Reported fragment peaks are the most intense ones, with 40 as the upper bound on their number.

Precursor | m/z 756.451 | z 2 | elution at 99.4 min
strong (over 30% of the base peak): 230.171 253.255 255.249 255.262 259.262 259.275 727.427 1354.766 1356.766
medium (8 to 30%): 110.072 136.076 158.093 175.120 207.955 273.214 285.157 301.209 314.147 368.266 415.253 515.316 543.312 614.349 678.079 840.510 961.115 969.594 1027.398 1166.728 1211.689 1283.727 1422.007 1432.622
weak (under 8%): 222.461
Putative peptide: (+229.16)-ANQALINGVAGVR
How sure: confident
Modifications: a TMT 6/10/11-plex tag on the N-terminus
Theoretical neutral mass: 1510.8783 Da
Matched intensity: 34%
Backbone bonds with an ion: 7 of 12
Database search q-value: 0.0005
Matched peaks: 158.093 y1-NH3+, 175.120 y1+, 230.171 cleaved tag, 273.214 a1+, 285.157 int ING, 301.209 b1+, 314.147 int NQA, 415.253 b2+, 515.316 a3+, 543.312 b3+, 614.349 b4+, 727.427 b5+, 840.510 b6+, 969.594 y10+, 1211.689 y12+

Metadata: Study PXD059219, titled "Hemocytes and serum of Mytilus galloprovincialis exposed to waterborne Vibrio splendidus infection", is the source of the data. Origin (species): Mytilus galloprovincialis. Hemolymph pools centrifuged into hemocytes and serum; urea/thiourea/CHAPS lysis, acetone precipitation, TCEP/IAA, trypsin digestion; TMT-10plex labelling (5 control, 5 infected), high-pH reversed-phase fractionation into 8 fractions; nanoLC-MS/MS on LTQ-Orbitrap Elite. Sample details: run type: fraction series; material: hemocytes; tmt mix: 5 control and 5 Vibrio splendidus infected pools; fraction: high pH fraction 6. Protein digestion was performed with trypsin. Data were collected on LTQ Orbitrap Elite.